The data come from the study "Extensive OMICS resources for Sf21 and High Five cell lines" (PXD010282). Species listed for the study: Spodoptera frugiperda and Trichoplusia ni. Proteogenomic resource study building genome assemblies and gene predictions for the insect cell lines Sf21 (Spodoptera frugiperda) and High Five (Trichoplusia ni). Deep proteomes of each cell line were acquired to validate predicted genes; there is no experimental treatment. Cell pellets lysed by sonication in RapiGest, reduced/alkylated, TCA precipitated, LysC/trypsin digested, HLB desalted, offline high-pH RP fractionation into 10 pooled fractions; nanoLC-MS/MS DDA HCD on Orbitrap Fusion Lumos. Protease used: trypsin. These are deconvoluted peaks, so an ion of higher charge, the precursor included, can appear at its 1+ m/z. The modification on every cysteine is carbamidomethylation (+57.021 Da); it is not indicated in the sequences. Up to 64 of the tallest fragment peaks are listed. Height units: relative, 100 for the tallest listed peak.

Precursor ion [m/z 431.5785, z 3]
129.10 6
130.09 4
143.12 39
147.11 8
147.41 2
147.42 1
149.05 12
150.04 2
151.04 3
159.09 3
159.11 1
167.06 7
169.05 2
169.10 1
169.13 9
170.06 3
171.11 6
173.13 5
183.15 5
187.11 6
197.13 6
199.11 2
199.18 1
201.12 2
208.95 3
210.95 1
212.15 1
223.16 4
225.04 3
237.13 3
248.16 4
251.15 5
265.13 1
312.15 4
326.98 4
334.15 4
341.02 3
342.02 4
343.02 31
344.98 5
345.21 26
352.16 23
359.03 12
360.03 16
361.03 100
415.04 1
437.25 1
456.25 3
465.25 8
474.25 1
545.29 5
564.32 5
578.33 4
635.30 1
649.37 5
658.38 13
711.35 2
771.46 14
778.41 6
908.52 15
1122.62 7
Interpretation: GLDVHLLAEPTK (99%)
Modifications: none
Elemental formula: C58H97N15O18
Calculated mass: 1291.7136 Da
Bond coverage: 9 of 11
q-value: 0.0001
Precursor neutral mass: 1291.714 Da
Marked peaks:
* 147.11 = y1
* 248.16 = y2
* 345.21 = y3
* 474.25 = y4
* 545.29 = y5
* 658.38 = y6
* 771.46 = y7
* 908.52 = y8
* 1122.62 = y10
* 171.11 = b2
* 129.10 = y1-18
* 130.09 = y1-17
* 456.25 = y4-18
* 143.12 = a2
* 352.16 = DVH internal
* 465.25 = LDVH internal